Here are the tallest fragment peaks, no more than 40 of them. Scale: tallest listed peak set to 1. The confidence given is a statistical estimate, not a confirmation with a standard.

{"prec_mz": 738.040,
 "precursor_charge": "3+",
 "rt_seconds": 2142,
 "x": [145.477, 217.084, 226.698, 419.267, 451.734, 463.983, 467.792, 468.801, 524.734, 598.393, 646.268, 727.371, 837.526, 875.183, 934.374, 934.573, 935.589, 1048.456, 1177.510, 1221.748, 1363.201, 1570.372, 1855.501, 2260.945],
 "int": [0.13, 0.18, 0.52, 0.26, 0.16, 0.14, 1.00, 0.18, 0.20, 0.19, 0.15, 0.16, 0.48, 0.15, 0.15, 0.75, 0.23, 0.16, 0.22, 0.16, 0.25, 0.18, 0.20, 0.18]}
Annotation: 217.084 int ES, 419.267 y8^2, 467.792 y9^2, 524.734 b9^2, 598.393 y5, 837.526 y8, 934.573 y9, 1048.456 b9, 1177.510 b10
Proposed peptide: KRESESESDETPPAAPQLIK [probable, 90%]
Modified residues: none
Chemical formula: C93H154N26O36
Intensity explained: 54%
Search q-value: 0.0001
Protein's organism: Homo sapiens
Stretches of unproven order: K1-D9, P13-A15, P16-K20

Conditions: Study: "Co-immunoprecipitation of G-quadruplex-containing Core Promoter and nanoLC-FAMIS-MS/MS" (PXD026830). The sample comes from Homo sapiens. Experimental condition: strain: HEK293T; material: nuclear extract; extract: pull-down with biotinylated G4-containing core promoter DNA; treatment: vehicle (DMSO). Peptides were generated by digestion with trypsin. How were the spectra acquired? On Orbitrap Exploris 480, using HCD.